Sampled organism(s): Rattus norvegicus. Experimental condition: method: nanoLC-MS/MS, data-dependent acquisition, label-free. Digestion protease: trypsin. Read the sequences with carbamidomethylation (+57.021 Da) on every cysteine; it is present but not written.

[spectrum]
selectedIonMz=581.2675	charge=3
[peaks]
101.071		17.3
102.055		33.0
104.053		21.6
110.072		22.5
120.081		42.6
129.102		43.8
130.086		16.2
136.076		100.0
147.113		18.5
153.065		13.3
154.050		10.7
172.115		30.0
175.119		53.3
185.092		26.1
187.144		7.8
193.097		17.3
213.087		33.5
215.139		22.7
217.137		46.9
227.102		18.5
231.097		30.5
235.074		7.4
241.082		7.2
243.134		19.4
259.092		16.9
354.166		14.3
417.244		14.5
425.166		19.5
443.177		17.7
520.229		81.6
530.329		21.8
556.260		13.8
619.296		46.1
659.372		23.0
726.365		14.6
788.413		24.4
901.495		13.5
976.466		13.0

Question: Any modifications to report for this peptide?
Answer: Yes. To be listed: oxidation on M10.

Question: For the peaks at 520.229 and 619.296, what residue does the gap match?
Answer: The spacing of 99.067 matches valine (V), whose residue mass is 99.068.

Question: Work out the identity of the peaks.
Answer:
175.119  y1
520.229  y4
619.296  y5
213.087  b2
443.177  b4
556.260  b5
726.365  b7
976.466  b9
425.166  b4-H2O
185.092  a2
187.144  int(TL-CO)
215.139  int(TL)
227.102  int(PE)
231.097  int(ET)
235.074  int(SM[+15.9949])
101.071  Q immonium
102.055  E immonium
104.053  M immonium
136.076  Y immonium

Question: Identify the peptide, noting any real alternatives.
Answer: DPETLLGYSM[+15.9949]VGCQR (confidence 0.99)

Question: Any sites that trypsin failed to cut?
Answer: None present.